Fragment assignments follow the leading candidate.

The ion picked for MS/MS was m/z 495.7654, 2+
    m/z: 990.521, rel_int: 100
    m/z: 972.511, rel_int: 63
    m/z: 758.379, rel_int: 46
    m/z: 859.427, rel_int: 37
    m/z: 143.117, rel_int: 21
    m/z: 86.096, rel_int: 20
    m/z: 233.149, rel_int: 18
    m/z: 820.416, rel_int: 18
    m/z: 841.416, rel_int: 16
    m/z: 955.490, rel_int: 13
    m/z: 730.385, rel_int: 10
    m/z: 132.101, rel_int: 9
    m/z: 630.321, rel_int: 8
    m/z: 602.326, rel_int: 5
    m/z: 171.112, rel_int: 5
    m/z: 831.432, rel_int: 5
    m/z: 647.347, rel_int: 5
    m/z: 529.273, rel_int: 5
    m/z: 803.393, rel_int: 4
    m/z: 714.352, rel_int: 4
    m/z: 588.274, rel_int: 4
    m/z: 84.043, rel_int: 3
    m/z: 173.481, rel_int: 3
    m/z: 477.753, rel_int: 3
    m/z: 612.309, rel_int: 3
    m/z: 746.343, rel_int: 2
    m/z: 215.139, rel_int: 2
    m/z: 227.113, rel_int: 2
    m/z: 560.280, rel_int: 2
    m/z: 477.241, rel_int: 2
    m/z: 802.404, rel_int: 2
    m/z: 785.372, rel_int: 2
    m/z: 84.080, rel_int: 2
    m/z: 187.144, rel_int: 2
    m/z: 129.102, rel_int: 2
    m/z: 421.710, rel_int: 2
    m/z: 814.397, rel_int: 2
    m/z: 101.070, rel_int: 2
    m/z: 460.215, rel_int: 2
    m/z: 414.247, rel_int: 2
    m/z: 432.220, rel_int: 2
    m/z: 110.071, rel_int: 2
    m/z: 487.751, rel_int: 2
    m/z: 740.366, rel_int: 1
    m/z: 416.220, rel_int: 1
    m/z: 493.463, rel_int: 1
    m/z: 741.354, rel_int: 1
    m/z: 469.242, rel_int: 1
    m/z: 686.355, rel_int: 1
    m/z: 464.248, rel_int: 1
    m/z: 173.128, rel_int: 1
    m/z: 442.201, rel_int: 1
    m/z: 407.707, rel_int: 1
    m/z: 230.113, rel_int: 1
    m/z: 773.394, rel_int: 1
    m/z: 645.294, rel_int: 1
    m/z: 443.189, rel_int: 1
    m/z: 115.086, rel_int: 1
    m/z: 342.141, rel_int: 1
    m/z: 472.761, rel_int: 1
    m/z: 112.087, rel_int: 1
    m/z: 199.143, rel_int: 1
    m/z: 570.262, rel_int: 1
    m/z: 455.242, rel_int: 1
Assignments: immonium Q-NH3 at 84.043; immonium L/I at 86.096; immonium Q at 101.070; immonium R-NH3 at 112.087; y1 at 132.101; a2 at 143.117; b2 at 171.112; y2-H2O at 215.139; int TQ at 230.113; y2 at 233.149; b4 at 414.247; int SRDT at 460.215; b5 at 529.273; a6 at 602.326; b6-H2O at 612.309; b6 at 630.321; a7 at 730.385; b7-H2O at 740.366; b7-NH3 at 741.354; b7 at 758.379; y7-H2O at 802.404; y7-NH3 at 803.393; y7 at 820.416; a8 at 831.432; b8-H2O at 841.416; b8 at 859.427; precursor at 990.521
Possible identities:
1. GISRDTQTL 99%
Mods: none
Precursor mass error: +2.1 ppm
Backbone bonds with an ion: 6 of 8
Protein match: N-acetyltaurine hydrolase (PTER, Q96BW5)
Precursor neutral mass: 989.516 Da
Order taken from the database: G1-I2, S3-R4

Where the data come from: In terms of species, the sample is from Homo sapiens. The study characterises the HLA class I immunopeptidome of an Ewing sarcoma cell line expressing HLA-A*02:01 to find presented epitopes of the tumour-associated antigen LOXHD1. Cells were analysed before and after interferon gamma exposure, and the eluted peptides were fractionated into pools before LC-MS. Sample details: run type: fraction series; strain: SK-N-MC expressing HLA-A*02:01; material: cells; health: Ewing sarcoma; treatment: untreated; extract: HLA class I peptides (bb7.2 immunoprecipitation); fraction: 2. Keep in mind that nobody digested this sample with a protease before measuring it. Instrument = Orbitrap Fusion.